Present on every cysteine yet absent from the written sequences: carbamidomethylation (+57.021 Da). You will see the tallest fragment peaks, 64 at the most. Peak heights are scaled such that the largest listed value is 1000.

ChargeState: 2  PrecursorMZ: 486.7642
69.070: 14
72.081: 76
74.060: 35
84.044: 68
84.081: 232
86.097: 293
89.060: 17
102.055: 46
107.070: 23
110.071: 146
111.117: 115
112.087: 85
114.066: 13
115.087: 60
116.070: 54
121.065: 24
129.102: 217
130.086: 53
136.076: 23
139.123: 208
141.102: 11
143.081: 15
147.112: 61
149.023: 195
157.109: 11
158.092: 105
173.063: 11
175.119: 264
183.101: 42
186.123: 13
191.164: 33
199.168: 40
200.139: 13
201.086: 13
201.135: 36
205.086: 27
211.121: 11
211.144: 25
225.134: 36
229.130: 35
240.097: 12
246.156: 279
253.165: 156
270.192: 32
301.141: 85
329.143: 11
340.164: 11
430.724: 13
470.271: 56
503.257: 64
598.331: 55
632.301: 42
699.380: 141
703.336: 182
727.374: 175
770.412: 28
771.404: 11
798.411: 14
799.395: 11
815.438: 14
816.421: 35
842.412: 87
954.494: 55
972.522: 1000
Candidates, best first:
1) LRAEQEAR - 0.99
PTMs: none; Mass error: -1.0 ppm; Explained intensity: 60%; Backbone bonds with an ion: 6 of 7; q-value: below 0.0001; Neutral mass: 971.514 Da; Order not shown by the fragments: L1-R2
Identified fragments: 84.044 -> imm. E-H2O | 86.097 -> imm. L/I | 102.055 -> imm. E | 112.087 -> imm. R-NH3 | 157.109 -> y1-H2O | 158.092 -> y1-NH3 | 175.119 -> y1 | 229.130 -> y2-NH3 | 246.156 -> y2 | 253.165 -> b2-NH3 | 270.192 -> b2 | 329.143 -> int AEQ | 470.271 -> b4 | 503.257 -> y4 | 598.331 -> b5 | 632.301 -> y5 | 699.380 -> a6 | 703.336 -> y6 | 727.374 -> b6 | 770.412 -> a7 | 798.411 -> b7 | 842.412 -> y7-NH3 | 972.522 -> parent

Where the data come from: Source species: Schistosoma mansoni. Recorded for this sample: material: male head; time: adult, 45 days after mouse infection; sex: male. Protease for the digest: trypsin.